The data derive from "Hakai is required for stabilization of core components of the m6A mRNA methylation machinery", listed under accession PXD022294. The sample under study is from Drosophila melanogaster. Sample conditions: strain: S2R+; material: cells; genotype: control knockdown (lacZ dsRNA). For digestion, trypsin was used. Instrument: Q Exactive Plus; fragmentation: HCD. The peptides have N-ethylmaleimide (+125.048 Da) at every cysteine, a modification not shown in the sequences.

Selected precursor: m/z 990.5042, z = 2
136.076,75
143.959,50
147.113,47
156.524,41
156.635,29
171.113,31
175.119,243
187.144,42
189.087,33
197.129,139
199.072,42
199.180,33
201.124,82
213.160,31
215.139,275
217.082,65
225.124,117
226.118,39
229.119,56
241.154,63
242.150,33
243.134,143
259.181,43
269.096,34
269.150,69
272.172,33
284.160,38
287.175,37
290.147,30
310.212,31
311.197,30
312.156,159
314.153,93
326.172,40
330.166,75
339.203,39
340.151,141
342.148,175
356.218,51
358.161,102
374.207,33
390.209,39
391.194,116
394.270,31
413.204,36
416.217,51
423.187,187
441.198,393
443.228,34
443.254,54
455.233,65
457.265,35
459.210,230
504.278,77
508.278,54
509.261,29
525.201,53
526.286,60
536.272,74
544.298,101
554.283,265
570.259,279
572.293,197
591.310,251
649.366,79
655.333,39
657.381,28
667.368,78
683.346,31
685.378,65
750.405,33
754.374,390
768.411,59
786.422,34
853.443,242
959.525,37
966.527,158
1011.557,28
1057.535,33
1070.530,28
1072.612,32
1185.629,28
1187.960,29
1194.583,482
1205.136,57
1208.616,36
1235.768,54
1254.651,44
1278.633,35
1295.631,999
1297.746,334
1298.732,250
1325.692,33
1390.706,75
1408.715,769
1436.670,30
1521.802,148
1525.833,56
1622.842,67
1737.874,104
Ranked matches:
- EIDTLLTCLVYSITDR - 99%
Modified residues: only the fixed ones | Chemical formula: C87H142N20O30S | Calculated mass: 1978.9921 Da | Precursor error: +0.9 ppm | Matched intensity: 67% | Backbone bonds with an ion: 14 of 15 | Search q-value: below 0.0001 | Organism: Drosophila melanogaster | Stretches of unproven order: E1-I2
Fragment matches: 175.119: y1 | 290.147: y2 | 391.194: y3 | 504.278: y4 | 591.310: y5 | 754.374: y6 | 853.443: y7 | 966.527: y8 | 1194.583: y9 | 1295.631: y10 | 1408.715: y11 | 1521.802: y12 | 1622.842: y13 | 1737.874: y14 | 243.134: b2 | 358.161: b3 | 459.210: b4 | 572.293: b5 | 685.378: b6 | 786.422: b7 | 1390.706: y11-H2O | 225.124: b2-H2O | 340.151: b3-H2O | 441.198: b4-H2O | 554.283: b5-H2O | 667.368: b6-H2O | 768.411: b7-H2O | 1208.616: b10-H2O | 215.139: a2 | 330.166: a3 | 544.298: a5 | 657.381: a6 | 189.087: int(DT-CO) | 199.072: int(DT-H2O) | 201.124: int(SI) | 213.160: int(LV) | 217.082: int(DT) | 229.119: int(ID) | 314.153: int(CL-CO) | 342.148: int(CL) | 443.254: int(IDTL) | 136.076: Y immonium